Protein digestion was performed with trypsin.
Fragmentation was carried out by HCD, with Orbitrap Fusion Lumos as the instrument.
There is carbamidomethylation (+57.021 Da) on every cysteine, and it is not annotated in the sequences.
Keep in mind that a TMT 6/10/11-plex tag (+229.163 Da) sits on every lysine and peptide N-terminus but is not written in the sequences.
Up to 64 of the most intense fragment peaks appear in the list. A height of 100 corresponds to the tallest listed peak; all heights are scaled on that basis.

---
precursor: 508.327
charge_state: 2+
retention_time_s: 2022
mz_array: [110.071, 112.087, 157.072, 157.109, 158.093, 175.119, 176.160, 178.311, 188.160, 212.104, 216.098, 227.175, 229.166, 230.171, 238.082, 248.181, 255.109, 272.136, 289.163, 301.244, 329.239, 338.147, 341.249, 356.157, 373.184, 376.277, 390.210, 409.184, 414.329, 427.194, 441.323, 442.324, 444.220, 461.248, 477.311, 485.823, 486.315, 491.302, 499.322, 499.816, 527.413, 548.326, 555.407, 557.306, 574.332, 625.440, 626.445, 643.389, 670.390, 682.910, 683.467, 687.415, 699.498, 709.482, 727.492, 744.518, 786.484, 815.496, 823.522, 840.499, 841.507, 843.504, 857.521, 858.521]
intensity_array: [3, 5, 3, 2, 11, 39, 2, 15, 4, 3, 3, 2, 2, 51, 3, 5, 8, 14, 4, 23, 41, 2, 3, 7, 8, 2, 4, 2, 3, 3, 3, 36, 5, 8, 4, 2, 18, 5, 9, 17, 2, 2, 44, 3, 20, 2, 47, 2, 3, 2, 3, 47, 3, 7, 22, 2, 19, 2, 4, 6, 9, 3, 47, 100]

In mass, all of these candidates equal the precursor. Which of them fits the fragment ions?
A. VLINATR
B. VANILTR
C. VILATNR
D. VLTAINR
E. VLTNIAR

Option C, VILATNR. Matched b and y ions stand at 7 for A, 3 for B, 11 for C, 7 for D and 5 for E.

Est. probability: 0.99
Peak labels:
y1 175.12
y2 289.16
y3 390.21
y4 461.25
y5 574.33
y6 687.42
b1 329.24
b2 442.32
b3 555.41
b4 626.45
b5 727.49
y1-H2O 157.11
y1-NH3 158.09
y2-NH3 272.14
y3-NH3 373.18
y4-NH3 444.22
y5-NH3 557.31
y6-NH3 670.39
b5-H2O 709.48
b6-H2O 823.52
a1 301.24
a2 414.33
a3 527.41
a5 699.50
prec-H2O^2+ 499.32
prec-NH3^2+ 499.82
TN internal 216.10
IL internal 227.18
immonium R-NH3 112.09
intact tag 230.17